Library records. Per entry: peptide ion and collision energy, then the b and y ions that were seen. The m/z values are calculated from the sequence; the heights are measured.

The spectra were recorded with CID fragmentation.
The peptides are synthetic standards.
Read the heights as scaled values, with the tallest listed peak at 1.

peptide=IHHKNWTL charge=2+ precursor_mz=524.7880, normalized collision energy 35
233.150 : 0.04 y2
251.150 : 0.59 b2
388.209 : 0.10 b3
399.716 : 0.07 y6(2+)
408.717 : 0.07 b6(2+)
419.229 : 0.03 y3
459.241 : 0.52 b7(2+)
468.246 : 0.55 y7(2+)
516.304 : 0.43 b4
630.347 : 0.02 b5
661.367 : 0.14 y5
798.426 : 1.00 y6
816.426 : 0.06 b6
917.474 : 0.01 b7

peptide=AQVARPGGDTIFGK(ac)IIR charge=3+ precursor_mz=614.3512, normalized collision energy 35
200.103 : 0.07 b2
288.203 : 0.06 y2
299.171 : 0.04 b3
314.711 : 0.01 y5(2+)
388.245 : 0.19 y6(2+)
401.287 : 0.04 y3
444.787 : 0.03 y7(2+)
477.244 : 0.09 b10(2+)
495.311 : 0.01 y8(2+)
526.310 : 0.05 b5
533.786 : 0.50 b11(2+)
571.393 : 0.05 y4
607.320 : 0.10 b12(2+)
628.414 : 0.24 y5
635.831 : 0.04 b13(2+)
658.372 : 0.06 y12(2+)
720.883 : 0.07 b14(2+)
736.423 : 0.04 y13(2+)
771.941 : 0.41 y14(2+)
775.482 : 0.53 y6
777.425 : 0.21 b15(2+)
821.475 : 1.00 y15(2+)
833.967 : 0.20 b16(2+)
852.432 : 0.01 b9
888.567 : 0.03 y7
953.480 : 0.06 b10
1066.564 : 0.09 b11

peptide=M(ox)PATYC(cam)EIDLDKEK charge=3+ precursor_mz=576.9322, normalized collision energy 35
202.629 : 0.02 y3(2+)
245.095 : 0.07 b2
276.155 : 0.04 y2
316.133 : 0.13 b3
374.198 : 0.09 y6(2+)
404.250 : 0.16 y3
417.180 : 0.02 b4
430.740 : 0.31 y7(2+)
495.261 : 0.07 y8(2+)
519.277 : 0.16 y4
580.244 : 0.02 b5
632.361 : 0.22 y5
656.808 : 0.29 y10(2+)
707.332 : 0.33 y11(2+)
727.321 : 0.02 b12(2+)
740.274 : 0.07 b6
742.851 : 0.44 y12(2+)
747.388 : 0.58 y6
791.377 : 1.00 y13(2+)
860.472 : 0.20 y7
869.317 : 0.22 b7
982.401 : 0.02 b8
989.515 : 0.04 y8
1097.428 : 0.04 b9

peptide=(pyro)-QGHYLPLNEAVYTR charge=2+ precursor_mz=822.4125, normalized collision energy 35
306.120 : 0.08 b3
439.230 : 0.04 y3
469.183 : 0.33 b4
538.298 : 0.02 y4
582.267 : 0.34 b5
588.325 : 0.03 y10(2+)
609.336 : 0.03 y5
738.378 : 0.04 y6
792.404 : 0.04 b7
852.421 : 0.03 y7
965.505 : 0.02 y8
1035.489 : 0.02 b9
1062.558 : 1.00 y9
1106.526 : 0.01 b10
1175.642 : 0.12 y10
1205.595 : 0.05 b11
1338.705 : 0.03 y11

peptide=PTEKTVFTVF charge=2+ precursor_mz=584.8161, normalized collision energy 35
166.086 : 0.02 y1
199.108 : 0.02 b2
265.155 : 0.10 y2
366.202 : 0.05 y3
402.219 : 0.10 b7(2+)
421.245 : 0.01 y7(2+)
452.742 : 0.16 b8(2+)
456.245 : 0.04 b4
502.277 : 1.00 b9(2+)
513.271 : 0.10 y4
557.293 : 0.08 b5
656.361 : 0.10 b6
803.430 : 0.29 b7
841.482 : 0.02 y7
904.477 : 0.21 b8
970.524 : 0.04 y8
1003.546 : 0.09 b9
1071.572 : 0.01 y9

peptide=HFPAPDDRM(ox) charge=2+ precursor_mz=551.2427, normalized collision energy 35
166.053 : 0.01 y1
285.135 : 0.64 b2
322.154 : 0.02 y2
409.179 : 0.03 y7(2+)
437.181 : 0.06 y3
453.224 : 0.04 b4
468.720 : 0.02 b8(2+)
649.261 : 0.07 y5
665.304 : 0.05 b6
720.298 : 0.02 y6
780.331 : 0.01 b7
817.351 : 1.00 y7

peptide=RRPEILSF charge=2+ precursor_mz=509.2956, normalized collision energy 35
166.086 : 0.43 y1
253.118 : 0.25 y2
270.156 : 0.38 b4(2+)
313.210 : 0.15 b2
326.698 : 0.15 b5(2+)
366.202 : 0.05 y3
383.240 : 0.48 b6(2+)
426.756 : 1.00 b7(2+)
431.245 : 0.55 y7(2+)
479.286 : 0.15 y4
539.305 : 0.08 b4
705.382 : 0.20 y6
765.473 : 0.05 b6
852.505 : 0.27 b7